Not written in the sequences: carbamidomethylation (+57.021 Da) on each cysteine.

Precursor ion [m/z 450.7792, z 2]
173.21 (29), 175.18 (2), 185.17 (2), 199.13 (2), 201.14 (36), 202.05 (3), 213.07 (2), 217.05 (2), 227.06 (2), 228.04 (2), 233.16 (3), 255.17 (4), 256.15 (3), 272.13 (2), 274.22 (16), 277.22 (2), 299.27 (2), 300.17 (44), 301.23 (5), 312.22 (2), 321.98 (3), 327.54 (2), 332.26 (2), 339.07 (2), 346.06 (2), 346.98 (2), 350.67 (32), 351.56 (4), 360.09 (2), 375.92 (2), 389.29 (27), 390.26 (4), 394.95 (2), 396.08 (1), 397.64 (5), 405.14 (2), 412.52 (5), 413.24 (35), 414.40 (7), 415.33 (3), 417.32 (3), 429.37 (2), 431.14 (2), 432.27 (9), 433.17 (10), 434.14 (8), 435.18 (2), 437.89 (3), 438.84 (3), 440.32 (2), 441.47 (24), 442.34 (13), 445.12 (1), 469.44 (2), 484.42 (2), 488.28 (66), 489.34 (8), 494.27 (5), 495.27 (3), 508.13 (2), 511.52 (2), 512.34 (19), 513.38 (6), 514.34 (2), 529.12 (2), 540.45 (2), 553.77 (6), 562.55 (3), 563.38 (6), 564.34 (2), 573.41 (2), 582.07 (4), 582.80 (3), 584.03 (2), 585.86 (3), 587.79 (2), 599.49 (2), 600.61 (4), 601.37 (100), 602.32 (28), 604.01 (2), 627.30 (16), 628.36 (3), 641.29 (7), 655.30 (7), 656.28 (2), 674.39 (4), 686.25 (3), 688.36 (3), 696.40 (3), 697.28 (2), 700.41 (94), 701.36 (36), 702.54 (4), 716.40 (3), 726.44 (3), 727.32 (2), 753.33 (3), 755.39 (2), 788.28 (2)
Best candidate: SLVLVDVR, probability 99%
Formula: C40H73N11O12
Monoisotopic mass: 899.5440 Da
Mass error: -0.2 ppm
Explained intensity: 70%
Organism: Ceratopteris richardii
Observed mass: 899.544 Da
Assignments: a2 = 173.21, b2 = 201.14, y2 = 274.22, b3 = 300.17, y6^2 = 350.67, y3 = 389.29, y3 M+1 = 390.26, b4 = 413.24, b4 M+1 = 414.40, y4 = 488.28, y4 M+1 = 489.34, b5-H2O = 494.27, b5 = 512.34, b5 M+1 = 513.38, y5 = 601.37, y5 M+1 = 602.32, b6 = 627.30, b6 M+1 = 628.36, y6 = 700.41, y6 M+1 = 701.36, b7 = 726.44, b7 M+1 = 727.32

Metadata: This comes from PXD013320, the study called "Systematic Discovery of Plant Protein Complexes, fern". The sample was taken from Ceratopteris richardii. Conditions of this sample: run type: fraction series; material: frond extract; extract: native extract, size exclusion chromatography. The proteins were cleaved with trypsin. Note that the instrument was Orbitrap Fusion. The fragment scans are low resolution (about ±0.5 m/z).